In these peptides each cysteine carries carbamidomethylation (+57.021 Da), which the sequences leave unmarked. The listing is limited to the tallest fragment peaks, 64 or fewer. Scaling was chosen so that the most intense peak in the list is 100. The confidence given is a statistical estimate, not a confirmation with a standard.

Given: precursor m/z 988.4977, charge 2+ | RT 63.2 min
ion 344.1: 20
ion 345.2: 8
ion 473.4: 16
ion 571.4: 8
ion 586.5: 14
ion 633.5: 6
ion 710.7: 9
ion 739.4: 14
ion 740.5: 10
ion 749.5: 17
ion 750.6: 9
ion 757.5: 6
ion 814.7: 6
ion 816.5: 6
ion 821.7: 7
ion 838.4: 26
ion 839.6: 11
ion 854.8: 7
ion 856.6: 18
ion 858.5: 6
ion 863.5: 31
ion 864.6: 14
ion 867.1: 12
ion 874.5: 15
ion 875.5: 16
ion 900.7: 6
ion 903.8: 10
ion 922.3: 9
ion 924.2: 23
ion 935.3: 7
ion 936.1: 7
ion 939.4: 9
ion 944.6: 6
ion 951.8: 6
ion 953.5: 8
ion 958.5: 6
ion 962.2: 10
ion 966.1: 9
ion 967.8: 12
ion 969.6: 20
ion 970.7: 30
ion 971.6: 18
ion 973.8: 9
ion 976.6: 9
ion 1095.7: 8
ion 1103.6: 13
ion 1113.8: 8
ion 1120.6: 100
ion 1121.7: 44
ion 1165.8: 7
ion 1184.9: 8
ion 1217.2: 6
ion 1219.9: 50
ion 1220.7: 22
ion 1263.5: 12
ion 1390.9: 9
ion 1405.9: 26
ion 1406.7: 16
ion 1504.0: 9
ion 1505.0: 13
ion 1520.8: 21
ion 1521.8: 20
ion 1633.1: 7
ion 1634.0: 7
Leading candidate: LLTQDWVQENYLEYR[Label:13C(6)] [firm, 99%]
Modified residues: a heavy SILAC label on R15; Elemental formula: C84[13C]6H132N22O28; Calculated mass: 1974.9783 Da; Error: +1.3 ppm; Matched intensity: 54%; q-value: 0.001; Measured neutral mass: 1974.981 Da; Stretches of unproven order: T3-Q4, Q8-E9, Y14-R15
Matched peaks:
344.1,y2
473.4,y3
571.4,b5
586.5,y4
739.4,b6-18
749.5,y5
750.6,y5 isotope
757.5,b6
856.6,b7
863.5,y6
864.6,y6 isotope
875.5,y13^2
1095.7,b9-18
1103.6,y8-17
1113.8,b9
1120.6,y8
1121.7,y8 isotope
1219.9,y9
1390.9,b11
1405.9,y10
1504.0,b12
1520.8,y11
1521.8,y11 isotope
1633.1,b13
1634.0,b13 isotope

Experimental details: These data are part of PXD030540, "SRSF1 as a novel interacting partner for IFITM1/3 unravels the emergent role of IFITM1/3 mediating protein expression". The sample is from Homo sapiens. Sample details: strain: SiHa; material: cell lysate streptavidin pull-down eluate; time: 24 h after transfection; extract: streptavidin affinity purification; silac mix: SBP-IFITM1 pull-down vs SBP-empty vector pull-down. Protein cleavage by trypsin. The fragmentation method was CID, and the measurements were made on LTQ Orbitrap Elite. Low-resolution MS/MS; allow 0.5 m/z on fragment masses.